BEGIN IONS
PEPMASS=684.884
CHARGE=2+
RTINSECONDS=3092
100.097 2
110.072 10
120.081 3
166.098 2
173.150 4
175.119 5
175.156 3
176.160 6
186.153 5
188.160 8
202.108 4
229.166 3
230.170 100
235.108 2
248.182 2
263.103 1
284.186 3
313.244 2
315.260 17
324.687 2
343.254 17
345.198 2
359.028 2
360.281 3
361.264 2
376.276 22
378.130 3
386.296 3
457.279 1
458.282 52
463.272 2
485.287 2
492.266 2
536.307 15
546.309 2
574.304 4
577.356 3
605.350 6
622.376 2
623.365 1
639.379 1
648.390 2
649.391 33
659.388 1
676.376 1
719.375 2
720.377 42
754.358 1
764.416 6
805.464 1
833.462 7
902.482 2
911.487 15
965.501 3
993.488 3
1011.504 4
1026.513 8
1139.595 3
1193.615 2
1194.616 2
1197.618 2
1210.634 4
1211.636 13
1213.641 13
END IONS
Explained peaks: 376.276 y1 +K(tmt) | 536.307 y2 +C(cam) | 649.391 y3 +I | 764.416 y4 +D | 911.487 y5 +F | 1026.513 y6 +D | 343.254 b1 +(tmt)-I | 458.282 b2 +D | 605.350 b3 +F | 720.377 b4 +D | 833.462 b5 +I | 993.488 b6 +C(cam) | 315.260 a1 | 577.356 a3 | 805.464 a5 | 965.501 a6 | 676.376 precursor-NH3²⁺ | 235.108 internal DF-CO | 263.103 internal DF | 378.130 internal DFD | 120.081 Imm-F | 230.170 whole tag
Sequence: (tmt)-IDFDIC(cam)K(tmt) 70%
Neutral mass: 1367.753 Da

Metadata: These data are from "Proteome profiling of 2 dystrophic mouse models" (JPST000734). Sample species: Mus musculus. The sample: strain: C57BL/6 background; material: tibialis anterior muscle; health: mixed: healthy and Duchenne muscular dystrophy models; multiplexed genotypes: wild type, mdx, mdx52 (3 mice each); fraction: IEF fraction 27. Enzyme: trypsin. Recorded with HCD fragmentation (instrument: Q Exactive).